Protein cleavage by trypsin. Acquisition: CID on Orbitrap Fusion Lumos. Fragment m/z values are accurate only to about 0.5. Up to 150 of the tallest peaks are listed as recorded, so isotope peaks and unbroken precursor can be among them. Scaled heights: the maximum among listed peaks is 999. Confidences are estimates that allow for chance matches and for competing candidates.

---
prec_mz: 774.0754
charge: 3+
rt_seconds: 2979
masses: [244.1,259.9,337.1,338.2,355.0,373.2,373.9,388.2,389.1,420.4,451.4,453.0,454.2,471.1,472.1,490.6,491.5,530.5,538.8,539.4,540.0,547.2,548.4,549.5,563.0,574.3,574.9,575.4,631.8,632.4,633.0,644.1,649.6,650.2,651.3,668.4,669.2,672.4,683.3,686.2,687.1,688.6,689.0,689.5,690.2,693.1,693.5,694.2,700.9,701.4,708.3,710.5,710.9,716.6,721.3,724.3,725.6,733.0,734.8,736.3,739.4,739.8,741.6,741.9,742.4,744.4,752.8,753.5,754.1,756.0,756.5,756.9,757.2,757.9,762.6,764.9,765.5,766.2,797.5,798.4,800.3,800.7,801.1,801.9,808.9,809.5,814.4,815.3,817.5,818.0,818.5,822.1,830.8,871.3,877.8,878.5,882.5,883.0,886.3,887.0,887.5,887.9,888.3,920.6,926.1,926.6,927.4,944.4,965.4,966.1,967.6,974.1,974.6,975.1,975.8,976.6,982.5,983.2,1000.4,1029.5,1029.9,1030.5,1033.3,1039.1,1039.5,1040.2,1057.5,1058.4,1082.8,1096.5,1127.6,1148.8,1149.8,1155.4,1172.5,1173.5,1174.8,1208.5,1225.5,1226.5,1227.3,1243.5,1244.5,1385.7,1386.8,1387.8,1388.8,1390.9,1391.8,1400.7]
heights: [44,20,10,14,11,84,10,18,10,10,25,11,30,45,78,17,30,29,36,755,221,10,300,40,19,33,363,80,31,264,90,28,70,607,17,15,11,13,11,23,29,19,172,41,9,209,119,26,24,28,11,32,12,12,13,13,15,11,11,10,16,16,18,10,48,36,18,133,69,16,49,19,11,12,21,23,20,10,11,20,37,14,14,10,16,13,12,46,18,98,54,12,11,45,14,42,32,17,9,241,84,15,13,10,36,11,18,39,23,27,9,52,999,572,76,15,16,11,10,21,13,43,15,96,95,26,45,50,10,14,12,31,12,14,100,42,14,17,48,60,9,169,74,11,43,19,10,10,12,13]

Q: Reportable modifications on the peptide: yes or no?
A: Yes, it carries a TMTpro tag on K13 and a TMTpro tag on K15.

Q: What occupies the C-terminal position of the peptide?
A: Lysine (K).

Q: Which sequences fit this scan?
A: NEEPSEEEIDAPK[TMTpro]PK[TMTpro], 0.99

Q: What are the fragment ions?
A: [(244.1, "b2"), (373.2, "b3"), (451.4, "y1"), (539.4, "y4^2 or b5-H2O"), (548.4, "y2"), (549.5, "y2 M+1"), (574.9, "y5^2"), (632.4, "y6^2"), (650.2, "y12^3"), (686.2, "b6"), (689.0, "y7^2"), (693.1, "y13^3"), (753.5, "y8^2"), (815.3, "b7"), (818.0, "y9^2"), (882.5, "y10^2"), (887.0, "b13^2"), (926.1, "y11^2"), (944.4, "b8"), (974.6, "y12^2"), (1039.1, "y13^2"), (1057.5, "b9"), (1148.8, "y5"), (1149.8, "y5 M+1"), (1172.5, "b10"), (1173.5, "b10 M+1"), (1225.5, "b11-H2O"), (1243.5, "b11"), (1244.5, "b11 M+1")]